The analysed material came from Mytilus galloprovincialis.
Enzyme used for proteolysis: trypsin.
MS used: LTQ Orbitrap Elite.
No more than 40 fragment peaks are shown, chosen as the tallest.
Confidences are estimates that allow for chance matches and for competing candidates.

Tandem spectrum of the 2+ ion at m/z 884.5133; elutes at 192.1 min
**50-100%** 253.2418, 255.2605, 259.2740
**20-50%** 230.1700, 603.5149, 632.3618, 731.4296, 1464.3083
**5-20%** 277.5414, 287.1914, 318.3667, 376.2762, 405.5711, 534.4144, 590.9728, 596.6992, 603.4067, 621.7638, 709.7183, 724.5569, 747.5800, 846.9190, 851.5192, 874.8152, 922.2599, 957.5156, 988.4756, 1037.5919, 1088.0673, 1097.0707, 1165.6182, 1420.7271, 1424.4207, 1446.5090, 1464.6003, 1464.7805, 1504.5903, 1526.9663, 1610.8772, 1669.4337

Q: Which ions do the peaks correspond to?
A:
376.2762	y1 +K[TMT6plex]
603.4067	y3 +NL
851.5192	y5 +TF
1037.5919	y6 +W
287.1914	b1 +[TMT6plex]-G
632.3618	b4 +PTF
731.4296	b5 +V
1165.6182	b8 +WTF
230.1700	tag ion

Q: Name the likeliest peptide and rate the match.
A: {"[TMT6plex]-GPTFVWTFNLK[TMT6plex]": "99%"}

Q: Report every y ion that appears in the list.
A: y1, y3, y5 and y6.